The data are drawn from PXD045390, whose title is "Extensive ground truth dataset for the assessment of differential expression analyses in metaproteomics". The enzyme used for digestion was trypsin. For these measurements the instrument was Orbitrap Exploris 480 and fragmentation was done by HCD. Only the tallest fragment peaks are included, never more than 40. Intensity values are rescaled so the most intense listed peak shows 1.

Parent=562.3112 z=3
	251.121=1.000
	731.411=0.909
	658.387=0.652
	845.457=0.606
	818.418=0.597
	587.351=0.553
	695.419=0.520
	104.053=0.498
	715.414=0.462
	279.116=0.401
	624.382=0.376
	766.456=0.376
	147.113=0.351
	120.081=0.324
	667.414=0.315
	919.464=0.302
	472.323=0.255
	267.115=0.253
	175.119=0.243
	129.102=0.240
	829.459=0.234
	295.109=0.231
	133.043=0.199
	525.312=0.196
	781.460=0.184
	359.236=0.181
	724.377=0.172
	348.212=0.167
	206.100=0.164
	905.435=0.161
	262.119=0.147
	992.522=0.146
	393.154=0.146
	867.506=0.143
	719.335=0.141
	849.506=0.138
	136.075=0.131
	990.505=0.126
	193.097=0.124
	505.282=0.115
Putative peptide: GRPITVAATC(cam)ADILAR, 99%
PTMs: carbamidomethylation on C10
Chemical formula: C71H125N23O22S
Monoisotopic mass: 1683.9090 Da
Intensity explained: 39%
Bond coverage: 10 of 15
Order taken from the database: G1-T5, L14-A15
Peak labels:
  658.39 y(6)
  818.42 y(7)
  587.35 y(5)
  695.42 b(7)
  624.38 b(6)
  766.46 b(8)
  919.46 y(8)
  472.32 y(4)
  175.12 y(1)
  133.04 immonium C(cam)
  525.31 b(5)
  359.24 y(3)
  348.21 b(7) 2+
  867.51 b(9)
  990.51 y(9)